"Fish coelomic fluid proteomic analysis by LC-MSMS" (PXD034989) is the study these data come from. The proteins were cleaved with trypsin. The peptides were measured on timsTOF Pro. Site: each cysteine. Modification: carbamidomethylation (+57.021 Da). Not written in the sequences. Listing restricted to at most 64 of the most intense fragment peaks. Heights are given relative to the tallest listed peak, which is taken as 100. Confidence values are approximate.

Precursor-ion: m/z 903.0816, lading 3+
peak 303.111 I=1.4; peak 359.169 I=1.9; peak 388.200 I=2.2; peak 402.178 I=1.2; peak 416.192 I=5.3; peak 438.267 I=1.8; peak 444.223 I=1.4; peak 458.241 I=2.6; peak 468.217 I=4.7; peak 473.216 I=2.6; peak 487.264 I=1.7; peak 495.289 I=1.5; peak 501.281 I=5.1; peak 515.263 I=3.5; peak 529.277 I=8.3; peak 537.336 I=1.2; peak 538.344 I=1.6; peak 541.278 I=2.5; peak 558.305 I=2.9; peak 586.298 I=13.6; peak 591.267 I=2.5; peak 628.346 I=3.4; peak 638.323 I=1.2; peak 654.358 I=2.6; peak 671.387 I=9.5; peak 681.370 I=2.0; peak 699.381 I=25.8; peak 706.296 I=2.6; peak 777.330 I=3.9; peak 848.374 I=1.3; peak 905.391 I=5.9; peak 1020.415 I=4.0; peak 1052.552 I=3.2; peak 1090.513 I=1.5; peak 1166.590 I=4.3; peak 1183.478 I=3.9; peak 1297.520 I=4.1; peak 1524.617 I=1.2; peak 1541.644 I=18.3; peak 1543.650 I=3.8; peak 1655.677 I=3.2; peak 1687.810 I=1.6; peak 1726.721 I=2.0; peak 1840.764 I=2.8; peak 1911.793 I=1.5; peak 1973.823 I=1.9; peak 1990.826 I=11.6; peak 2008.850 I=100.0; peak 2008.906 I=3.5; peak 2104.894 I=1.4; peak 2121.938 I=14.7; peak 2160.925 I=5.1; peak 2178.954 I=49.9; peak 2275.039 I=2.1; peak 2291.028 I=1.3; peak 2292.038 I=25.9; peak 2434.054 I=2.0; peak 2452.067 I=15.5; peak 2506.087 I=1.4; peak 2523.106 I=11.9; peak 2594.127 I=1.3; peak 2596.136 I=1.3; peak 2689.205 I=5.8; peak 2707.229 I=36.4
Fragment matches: 591.27 (y4), 706.30 (y5), 777.33 (y6), 848.37 (y7), 905.39 (y8), 1020.42 (y9), 1183.48 (y10), 1297.52 (y11), 1541.64 (y13), 1655.68 (y14), 1726.72 (y15), 1840.76 (y16), 1911.79 (y17), 2008.85 (y18), 2121.94 (y19), 2178.95 (y20), 2292.04 (y21), 2452.07 (y22), 2523.11 (y23), 2594.13 (y24), 416.19 (b4), 529.28 (b5), 586.30 (b6), 699.38 (b7), 1052.55 (b11), 1166.59 (b12), 1687.81 (b16), 1524.62 (y13-NH3), 1990.83 (y18-H2O), 2104.89 (y19-NH3), 2160.93 (y20-H2O), 2434.05 (y22-H2O), 2506.09 (y23-NH3), 681.37 (b7-H2O), 388.20 (a4), 501.28 (a5), 558.31 (a6), 671.39 (a7), 2707.23 (precursor), 303.11 (internal AAC), 359.17 (internal NPF), 402.18 (internal ACLG), 444.22 (internal CLGL), 468.22 (internal PANAN)
Possible sequences:
- LAACLGLPANANPFNYDGAADFCHK (99%)
Modifications: only the fixed ones; Formula: C119H175N33O36S2; Calculated mass: 2706.2319 Da; Precursor mass error: -3.3 ppm; Matched intensity: 90%; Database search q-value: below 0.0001; Protein: Saxitoxin and tetrodotoxin-binding protein 1-like (LOC116064680, A0A8C9ZCQ8); Protein positions: 746-770; Precursor neutral mass: 2706.223 Da